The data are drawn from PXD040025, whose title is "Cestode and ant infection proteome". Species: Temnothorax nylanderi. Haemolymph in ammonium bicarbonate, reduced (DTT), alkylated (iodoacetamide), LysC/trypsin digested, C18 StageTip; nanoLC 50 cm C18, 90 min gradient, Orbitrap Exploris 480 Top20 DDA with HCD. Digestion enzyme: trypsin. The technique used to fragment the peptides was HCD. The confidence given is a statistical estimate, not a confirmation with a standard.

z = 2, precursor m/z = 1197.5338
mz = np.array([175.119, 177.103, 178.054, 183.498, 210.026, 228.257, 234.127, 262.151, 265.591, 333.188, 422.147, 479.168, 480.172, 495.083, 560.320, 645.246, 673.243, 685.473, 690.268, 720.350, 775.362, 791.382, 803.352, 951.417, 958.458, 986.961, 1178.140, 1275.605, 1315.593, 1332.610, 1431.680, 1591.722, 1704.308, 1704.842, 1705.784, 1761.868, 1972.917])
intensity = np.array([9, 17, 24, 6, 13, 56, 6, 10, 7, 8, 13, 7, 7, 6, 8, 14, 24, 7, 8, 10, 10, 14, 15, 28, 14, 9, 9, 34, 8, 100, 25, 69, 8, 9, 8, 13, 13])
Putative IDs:
#1 (cam)-FGC(cam)GPGGIC(cam)VGPNIC(cam)AC(cam)NLASR (medium, 70%)
What each peak is: y1 = 175.119, a1 = 177.103, a2 = 234.127, y2 = 262.151, y3 = 333.188, b3 = 422.147, b4 = 479.168, y5 = 560.320, b7 = 690.268, y6 = 720.350, a8 = 775.362, y7 = 791.382, b8 = 803.352, y8 = 951.417, y18^2 = 958.458, y19^2 = 986.961, y11 = 1275.605, y12-17 = 1315.593, y12 = 1332.610, y13 = 1431.680, y14 = 1591.722, y19 = 1972.917